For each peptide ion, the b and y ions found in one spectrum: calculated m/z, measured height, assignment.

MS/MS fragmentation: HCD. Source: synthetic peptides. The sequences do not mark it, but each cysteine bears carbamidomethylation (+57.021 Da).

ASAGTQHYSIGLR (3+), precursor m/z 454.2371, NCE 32
m/z 159.076 intensiteit 0.51 b2, m/z 175.119 intensiteit 0.20 y1, m/z 230.114 intensiteit 0.09 b3, m/z 287.135 intensiteit 0.03 b4, m/z 288.203 intensiteit 0.03 y2, m/z 345.224 intensiteit 0.28 y3, m/z 423.235 intensiteit 0.47 y7++, m/z 458.309 intensiteit 0.16 y4,
m/z 487.264 intensiteit 0.04 y8++, m/z 537.254 intensiteit 0.01 b11++, m/z 537.788 intensiteit 0.15 y9++, m/z 545.341 intensiteit 0.74 y5, m/z 566.299 intensiteit 0.66 y10++, m/z 601.817 intensiteit 0.62 y11++, m/z 645.333 intensiteit 0.36 y12++, m/z 708.404 intensiteit 1.00 y6,
m/z 845.463 intensiteit 0.74 y7, m/z 973.521 intensiteit 0.14 y8, m/z 1074.569 intensiteit 0.02 y9, m/z 1131.591 intensiteit 0.03 y10

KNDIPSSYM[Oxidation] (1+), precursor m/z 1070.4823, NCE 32
m/z 166.053 intensiteit 0.12 y1, m/z 243.145 intensiteit 0.04 b2, m/z 329.117 intensiteit 0.10 y2, m/z 358.172 intensiteit 0.12 b3, m/z 416.149 intensiteit 0.07 y3, m/z 471.256 intensiteit 0.22 b4, m/z 503.181 intensiteit 0.03 y4, m/z 568.309 intensiteit 0.02 b5,
m/z 600.233 intensiteit 1.00 y5, m/z 655.341 intensiteit 0.04 b6, m/z 713.317 intensiteit 0.05 y6, m/z 742.373 intensiteit 0.05 b7, m/z 905.436 intensiteit 0.08 b8

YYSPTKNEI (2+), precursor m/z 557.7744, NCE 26
m/z 132.102 intensiteit 0.08 y1, m/z 261.145 intensiteit 0.01 y2, m/z 327.134 intensiteit 0.50 b2, m/z 351.195 intensiteit 0.07 y6++, m/z 394.711 intensiteit 0.09 y7++, m/z 414.166 intensiteit 0.21 b3, m/z 476.243 intensiteit 0.02 y8++, m/z 492.227 intensiteit 0.03 b8++,
m/z 503.282 intensiteit 0.04 y4, m/z 604.330 intensiteit 0.05 y5, m/z 612.266 intensiteit 0.01 b5, m/z 701.383 intensiteit 0.53 y6, m/z 740.361 intensiteit 0.01 b6, m/z 788.415 intensiteit 1.00 y7, m/z 854.404 intensiteit 0.02 b7, m/z 951.478 intensiteit 0.08 y8,
m/z 983.447 intensiteit 0.12 b8

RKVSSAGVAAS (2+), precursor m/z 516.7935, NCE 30
m/z 106.050 intensiteit 0.10 y1, m/z 177.087 intensiteit 0.31 y2, m/z 248.124 intensiteit 0.11 y3, m/z 343.701 intensiteit 0.08 b7++, m/z 384.272 intensiteit 0.05 b3, m/z 393.235 intensiteit 0.50 b8++, m/z 428.754 intensiteit 1.00 b9++, m/z 464.272 intensiteit 0.52 b10++,
m/z 629.373 intensiteit 0.10 b6, m/z 686.394 intensiteit 0.14 b7, m/z 785.463 intensiteit 0.62 b8, m/z 856.500 intensiteit 0.52 b9

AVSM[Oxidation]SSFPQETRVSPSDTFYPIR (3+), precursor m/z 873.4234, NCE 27
m/z 171.113 intensiteit 0.10 b2, m/z 175.119 intensiteit 0.02 y1, m/z 258.145 intensiteit 0.04 b3, m/z 385.256 intensiteit 0.02 y3, m/z 405.180 intensiteit 0.03 b4, m/z 492.212 intensiteit 0.03 b5, m/z 579.244 intensiteit 0.02 b6, m/z 591.793 intensiteit 0.01 y10++,
m/z 718.846 intensiteit 0.01 b13++, m/z 719.378 intensiteit 0.02 y12++, m/z 726.313 intensiteit 0.02 b7, m/z 762.362 intensiteit 0.01 b14++, m/z 769.902 intensiteit 0.09 y13++, m/z 796.435 intensiteit 0.07 y6, m/z 834.423 intensiteit 0.05 y14++, m/z 898.452 intensiteit 0.04 y15++,
m/z 911.462 intensiteit 0.01 y7, m/z 946.979 intensiteit 1.00 y16++, m/z 998.494 intensiteit 0.02 y8, m/z 1020.513 intensiteit 0.28 y17++, m/z 1064.029 intensiteit 0.26 y18++, m/z 1095.547 intensiteit 0.08 y9, m/z 1107.545 intensiteit 0.49 y19++, m/z 1181.063 intensiteit 0.07 y20++,
m/z 1182.579 intensiteit 0.04 y10, m/z 1224.579 intensiteit 0.23 y21++

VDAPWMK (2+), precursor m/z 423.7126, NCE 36
m/z 147.113 intensiteit 0.52 y1, m/z 215.103 intensiteit 0.88 b2, m/z 278.153 intensiteit 1.00 y2, m/z 281.146 intensiteit 0.07 y4++, m/z 286.140 intensiteit 0.13 b3, m/z 464.233 intensiteit 0.34 y3, m/z 561.285 intensiteit 1.00 y4, m/z 632.323 intensiteit 0.28 y5,
m/z 747.349 intensiteit 0.25 y6

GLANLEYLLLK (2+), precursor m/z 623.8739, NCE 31
m/z 147.113 intensiteit 0.26 y1, m/z 171.113 intensiteit 0.81 b2, m/z 242.150 intensiteit 0.23 b3, m/z 260.197 intensiteit 0.43 y2, m/z 356.193 intensiteit 0.11 b4, m/z 373.281 intensiteit 0.34 y3, m/z 446.281 intensiteit 0.05 y7++, m/z 469.277 intensiteit 0.11 b5,
m/z 486.365 intensiteit 0.18 y4, m/z 503.303 intensiteit 0.05 y8++, m/z 538.821 intensiteit 0.03 y9++, m/z 649.428 intensiteit 0.62 y5, m/z 778.471 intensiteit 1.00 y6, m/z 891.555 intensiteit 0.63 y7, m/z 987.551 intensiteit 0.03 b9, m/z 1005.598 intensiteit 0.67 y8,
m/z 1076.635 intensiteit 0.68 y9

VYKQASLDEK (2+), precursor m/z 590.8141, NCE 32
m/z 147.113 intensiteit 0.31 y1, m/z 263.139 intensiteit 0.04 b2, m/z 276.155 intensiteit 0.14 y2, m/z 331.671 intensiteit 0.01 y6++, m/z 391.182 intensiteit 0.06 y3, m/z 391.234 intensiteit 0.01 b3, m/z 459.748 intensiteit 0.18 y8++, m/z 504.266 intensiteit 0.04 y4,
m/z 519.293 intensiteit 0.05 b4, m/z 541.280 intensiteit 0.14 y9++, m/z 591.298 intensiteit 1.00 y5, m/z 662.336 intensiteit 0.16 y6, m/z 790.394 intensiteit 0.21 y7, m/z 918.489 intensiteit 0.21 y8, m/z 1081.552 intensiteit 0.02 y9

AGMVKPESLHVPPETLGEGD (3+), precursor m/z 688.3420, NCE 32
m/z 129.066 intensiteit 0.02 b2, m/z 134.045 intensiteit 0.51 y1, m/z 191.066 intensiteit 0.79 y2, m/z 260.106 intensiteit 0.29 b3, m/z 320.109 intensiteit 0.05 y3, m/z 359.175 intensiteit 0.18 b4, m/z 377.130 intensiteit 0.13 y4, m/z 487.270 intensiteit 0.03 b5,
m/z 490.214 intensiteit 0.05 y5, m/z 525.774 intensiteit 0.21 b10++, m/z 575.308 intensiteit 0.14 b11++, m/z 591.262 intensiteit 0.02 y6, m/z 623.834 intensiteit 0.10 b12++, m/z 672.361 intensiteit 0.01 b13++, m/z 713.365 intensiteit 0.03 b7, m/z 736.882 intensiteit 0.20 b14++,
m/z 787.406 intensiteit 0.38 b15++, m/z 800.397 intensiteit 0.02 b8, m/z 843.948 intensiteit 0.10 b16++, m/z 872.459 intensiteit 0.28 b17++, m/z 913.481 intensiteit 0.15 b9, m/z 936.980 intensiteit 0.12 b18++, m/z 1050.540 intensiteit 0.14 b10, m/z 1149.609 intensiteit 1.00 b11

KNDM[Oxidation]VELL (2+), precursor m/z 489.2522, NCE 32
m/z 132.102 intensiteit 0.82 y1, m/z 245.186 intensiteit 0.46 y2, m/z 253.107 intensiteit 0.08 b4++, m/z 302.642 intensiteit 0.02 b5++, m/z 358.172 intensiteit 0.11 b3, m/z 367.163 intensiteit 0.03 b6++, m/z 505.208 intensiteit 0.40 b4, m/z 604.276 intensiteit 0.62 b5,
m/z 733.319 intensiteit 1.00 b6, m/z 846.403 intensiteit 0.30 b7

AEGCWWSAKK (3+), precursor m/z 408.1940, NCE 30
m/z 147.113 intensiteit 0.33 y1, m/z 201.087 intensiteit 0.42 b2, m/z 217.142 intensiteit 0.03 y4++, m/z 258.108 intensiteit 0.02 b3, m/z 275.208 intensiteit 0.27 y2, m/z 346.245 intensiteit 0.21 y3, m/z 403.221 intensiteit 0.10 y6++, m/z 418.139 intensiteit 0.03 b4,
m/z 433.277 intensiteit 1.00 y4, m/z 483.237 intensiteit 0.19 y7++, m/z 576.269 intensiteit 0.06 y9++, m/z 619.356 intensiteit 0.82 y5, m/z 805.436 intensiteit 0.77 y6